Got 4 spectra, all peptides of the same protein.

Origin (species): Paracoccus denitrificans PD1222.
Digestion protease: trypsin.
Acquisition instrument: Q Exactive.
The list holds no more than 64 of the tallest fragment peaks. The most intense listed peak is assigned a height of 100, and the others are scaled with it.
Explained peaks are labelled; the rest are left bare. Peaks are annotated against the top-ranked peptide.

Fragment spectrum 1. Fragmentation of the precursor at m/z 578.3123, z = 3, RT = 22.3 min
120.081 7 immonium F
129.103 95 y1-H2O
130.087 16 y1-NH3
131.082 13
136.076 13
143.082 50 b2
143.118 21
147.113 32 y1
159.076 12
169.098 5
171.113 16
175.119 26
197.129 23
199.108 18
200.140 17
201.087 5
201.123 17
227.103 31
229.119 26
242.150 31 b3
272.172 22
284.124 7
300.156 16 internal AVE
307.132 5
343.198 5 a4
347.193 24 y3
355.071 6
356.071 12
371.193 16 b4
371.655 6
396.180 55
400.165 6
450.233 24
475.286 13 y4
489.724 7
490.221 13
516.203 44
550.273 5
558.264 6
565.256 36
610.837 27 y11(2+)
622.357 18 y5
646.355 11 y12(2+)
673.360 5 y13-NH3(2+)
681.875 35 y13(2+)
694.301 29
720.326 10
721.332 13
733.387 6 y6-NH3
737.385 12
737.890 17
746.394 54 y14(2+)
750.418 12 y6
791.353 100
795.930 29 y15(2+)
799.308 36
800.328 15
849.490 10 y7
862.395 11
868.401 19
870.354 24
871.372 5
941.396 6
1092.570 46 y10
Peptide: AAVEAAKGGEVQFKAEK (firm, 99%)

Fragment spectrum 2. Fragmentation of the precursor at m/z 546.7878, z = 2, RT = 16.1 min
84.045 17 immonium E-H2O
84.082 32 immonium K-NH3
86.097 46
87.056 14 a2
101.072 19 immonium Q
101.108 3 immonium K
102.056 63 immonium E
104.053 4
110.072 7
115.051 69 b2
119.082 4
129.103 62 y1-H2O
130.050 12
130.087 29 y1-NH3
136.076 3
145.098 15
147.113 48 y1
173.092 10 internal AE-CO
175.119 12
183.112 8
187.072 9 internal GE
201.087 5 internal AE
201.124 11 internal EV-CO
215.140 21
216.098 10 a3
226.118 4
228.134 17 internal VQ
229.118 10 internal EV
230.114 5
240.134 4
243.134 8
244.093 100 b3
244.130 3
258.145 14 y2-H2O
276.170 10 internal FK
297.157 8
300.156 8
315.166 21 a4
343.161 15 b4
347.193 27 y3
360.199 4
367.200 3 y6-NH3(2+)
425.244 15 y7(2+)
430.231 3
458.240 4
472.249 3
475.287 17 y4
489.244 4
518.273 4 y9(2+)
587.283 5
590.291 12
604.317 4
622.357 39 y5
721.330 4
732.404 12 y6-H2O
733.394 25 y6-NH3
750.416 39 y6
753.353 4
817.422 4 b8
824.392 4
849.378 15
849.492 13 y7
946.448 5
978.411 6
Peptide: GGEVQFKAEK (firm, 99%)

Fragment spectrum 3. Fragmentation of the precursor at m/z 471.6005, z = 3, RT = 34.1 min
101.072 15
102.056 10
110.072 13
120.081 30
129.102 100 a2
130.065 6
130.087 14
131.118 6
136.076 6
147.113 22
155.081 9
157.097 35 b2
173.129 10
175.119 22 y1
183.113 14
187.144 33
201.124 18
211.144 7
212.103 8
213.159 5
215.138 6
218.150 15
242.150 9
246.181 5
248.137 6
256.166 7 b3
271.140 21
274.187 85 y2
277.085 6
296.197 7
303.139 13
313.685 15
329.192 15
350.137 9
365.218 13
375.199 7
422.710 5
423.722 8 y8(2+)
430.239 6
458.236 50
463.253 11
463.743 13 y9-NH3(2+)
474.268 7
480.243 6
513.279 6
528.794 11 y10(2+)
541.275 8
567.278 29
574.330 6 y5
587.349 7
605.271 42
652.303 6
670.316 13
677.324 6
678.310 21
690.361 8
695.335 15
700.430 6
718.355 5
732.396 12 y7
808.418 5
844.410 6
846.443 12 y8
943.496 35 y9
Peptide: GVVTLPNGTGKDVR (firm, 99%)
Likely interfering peptide: RTAEM[+15.9949]IQSDFAK (3+, m/z 471.57): y1 147.113; y2 218.150; b3 329.192; y3 365.218; b4 458.236; y4 480.243; y5 567.278; b5 605.271; y6 695.335; b6 718.355; y7 808.418

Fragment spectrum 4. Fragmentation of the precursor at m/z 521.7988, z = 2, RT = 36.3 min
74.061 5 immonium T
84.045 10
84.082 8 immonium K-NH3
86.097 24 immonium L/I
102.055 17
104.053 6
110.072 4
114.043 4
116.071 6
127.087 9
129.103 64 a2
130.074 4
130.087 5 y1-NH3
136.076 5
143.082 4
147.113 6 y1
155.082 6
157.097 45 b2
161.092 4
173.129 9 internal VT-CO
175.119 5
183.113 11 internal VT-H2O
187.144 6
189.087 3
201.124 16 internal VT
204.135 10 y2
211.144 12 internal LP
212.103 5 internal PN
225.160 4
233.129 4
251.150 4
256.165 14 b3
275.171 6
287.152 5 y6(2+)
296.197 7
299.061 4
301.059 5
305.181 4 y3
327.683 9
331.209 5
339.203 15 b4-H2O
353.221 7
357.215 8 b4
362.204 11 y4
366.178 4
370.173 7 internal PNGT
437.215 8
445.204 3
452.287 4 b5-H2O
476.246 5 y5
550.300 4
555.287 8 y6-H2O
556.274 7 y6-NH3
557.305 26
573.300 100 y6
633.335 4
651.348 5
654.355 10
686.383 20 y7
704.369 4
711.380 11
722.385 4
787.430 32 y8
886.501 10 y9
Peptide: GVVTLPNGTGK (firm, 99%)
Likely interfering peptide: LHDALTAEGPPEGVR (3+, m/z 521.27): y1 175.119; b2 251.150; y3 331.209; b3 366.178; b4 437.215; b5 550.300; y5 557.305; b6 651.348; y6 654.355; y7 711.380; b7 722.385

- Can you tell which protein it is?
  Large ribosomal subunit protein uL1 (rplA, A1B012).

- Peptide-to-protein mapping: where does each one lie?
  GVVTLPNGTGK (61-71), GVVTLPNGTGKDVR (61-74), AAVEAAKGGEVQFKAEK (151-167), GGEVQFKAEK (158-167).

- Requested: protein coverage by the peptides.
  13% of the protein: 31 of 233 residues.